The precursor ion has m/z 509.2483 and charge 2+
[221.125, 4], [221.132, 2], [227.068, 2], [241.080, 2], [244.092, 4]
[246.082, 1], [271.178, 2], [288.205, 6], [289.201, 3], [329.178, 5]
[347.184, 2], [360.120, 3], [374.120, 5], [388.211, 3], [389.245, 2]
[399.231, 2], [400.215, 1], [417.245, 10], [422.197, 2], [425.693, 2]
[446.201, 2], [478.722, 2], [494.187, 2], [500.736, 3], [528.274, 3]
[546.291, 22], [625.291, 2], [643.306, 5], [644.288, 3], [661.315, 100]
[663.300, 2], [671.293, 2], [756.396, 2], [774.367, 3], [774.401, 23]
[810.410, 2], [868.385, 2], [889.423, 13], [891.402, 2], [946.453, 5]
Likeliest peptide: AGDIDEELR [0.99]
Mods: none
Theoretical neutral mass: 1016.4775 Da
Mass error: +4.5 ppm
Share of listed intensity explained: 80%
Protein match: Phosphoenolpyruvate carboxylase (ppc, Q9A871)
Protein positions: 883-891
Organism: Caulobacter vibrioides
Residues whose order the peaks leave open: L8-R9
Peaks accounted for: 288.205 y2 | 417.245 y3 | 546.291 y4 | 661.315 y5 | 774.401 y6 | 889.423 y7 | 946.453 y8 | 244.092 b3 | 271.178 y2-NH3 | 399.231 y3-H2O | 400.215 y3-NH3 | 528.274 y4-H2O | 643.306 y5-H2O | 644.288 y5-NH3 | 756.396 y6-H2O | 500.736 parent-NH3++ | 374.120 int DEE

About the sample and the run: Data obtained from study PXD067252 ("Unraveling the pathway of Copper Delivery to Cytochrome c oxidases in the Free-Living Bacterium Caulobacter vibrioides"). This one is from Caulobacter vibrioides NA1000. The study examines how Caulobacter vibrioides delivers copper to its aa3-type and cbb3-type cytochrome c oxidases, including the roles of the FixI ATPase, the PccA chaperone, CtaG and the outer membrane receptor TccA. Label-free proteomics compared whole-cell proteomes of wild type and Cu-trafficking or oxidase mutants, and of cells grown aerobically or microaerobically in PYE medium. Sample details: strain: NA1000; material: whole cells. Digestion protease: trypsin. MS used: timsTOF Pro.